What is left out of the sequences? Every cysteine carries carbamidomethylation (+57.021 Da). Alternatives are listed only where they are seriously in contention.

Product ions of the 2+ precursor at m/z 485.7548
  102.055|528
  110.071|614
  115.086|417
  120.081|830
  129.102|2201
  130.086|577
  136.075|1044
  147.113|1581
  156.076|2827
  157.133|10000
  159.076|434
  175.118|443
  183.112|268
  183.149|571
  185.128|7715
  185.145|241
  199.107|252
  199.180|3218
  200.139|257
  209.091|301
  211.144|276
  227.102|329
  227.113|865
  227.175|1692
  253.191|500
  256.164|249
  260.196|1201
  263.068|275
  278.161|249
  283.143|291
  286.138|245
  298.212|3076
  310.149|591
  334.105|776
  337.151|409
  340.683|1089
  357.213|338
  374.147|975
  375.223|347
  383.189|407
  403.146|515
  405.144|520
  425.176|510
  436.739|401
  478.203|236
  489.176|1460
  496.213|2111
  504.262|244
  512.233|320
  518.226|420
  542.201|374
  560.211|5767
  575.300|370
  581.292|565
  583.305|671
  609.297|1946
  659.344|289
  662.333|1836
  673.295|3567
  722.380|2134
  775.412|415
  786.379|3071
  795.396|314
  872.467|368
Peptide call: AILLADM(ox)AH
Confidence in the match: 0.99
Precursor mass error: -0.3 ppm | Matched intensity: 71% | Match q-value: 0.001 | Protein match: Serine hydroxymethyltransferase (AXG93_3384s1220, A0A176WEH5) | Taxon: Marchantia polymorpha | Specificity: one end was not made by the enzyme | Residues the ladder does not order: A1-I2
Fragment matches: 110.071 immonium H, 156.076 y1, 157.133 a2, 185.128 b2, 199.180 internal IL-CO, 227.113 y2, 227.175 internal IL, 263.068 internal DM(ox), 298.212 b3, 310.149 y3-CH4SO, 334.105 internal ADM(ox), 337.151 y6^2, 374.147 y3, 405.144 internal ADM(ox)A, 425.176 y4-CH4SO, 489.176 y4, 496.213 y5-CH4SO, 542.201 y5-H2O, 560.211 y5, 609.297 y6-CH4SO, 673.295 y6, 722.380 y7-CH4SO, 786.379 y7

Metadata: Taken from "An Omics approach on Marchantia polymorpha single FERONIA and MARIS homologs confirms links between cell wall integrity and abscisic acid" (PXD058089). Biological source: Marchantia polymorpha. The sample: run type: fraction series; material: thallus with rhizoids; pooled conditions: Tak-1, Tak-2, Mpfer-1, Mpmri-1; extract: strong cation exchange fractionation; fraction: SCX fraction 6. The enzyme used for digestion was trypsin. Instrument: Q Exactive Plus, HCD.